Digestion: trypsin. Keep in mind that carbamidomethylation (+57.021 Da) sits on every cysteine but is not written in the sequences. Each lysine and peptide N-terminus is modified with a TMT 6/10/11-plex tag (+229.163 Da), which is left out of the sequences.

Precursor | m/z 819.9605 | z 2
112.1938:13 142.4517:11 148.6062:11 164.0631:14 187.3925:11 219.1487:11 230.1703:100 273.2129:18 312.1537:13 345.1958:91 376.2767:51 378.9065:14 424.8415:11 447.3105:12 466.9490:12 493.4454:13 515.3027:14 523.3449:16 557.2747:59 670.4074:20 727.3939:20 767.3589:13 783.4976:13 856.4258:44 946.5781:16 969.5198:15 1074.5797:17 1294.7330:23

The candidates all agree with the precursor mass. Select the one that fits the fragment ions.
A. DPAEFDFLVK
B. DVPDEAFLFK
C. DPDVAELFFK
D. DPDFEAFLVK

Option: C; peptide: DPDVAELFFK.

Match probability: 0.99
Fragment matches:
- cleaved tag, 230.1703
- internal PDV, 312.1537
- b1, 345.1958
- y1, 376.2767
- y2, 523.3449
- b3, 557.2747
- y3, 670.4074
- b5, 727.3939
- y4, 783.4976
- b6, 856.4258
- b7, 969.5198
- y9, 1294.7330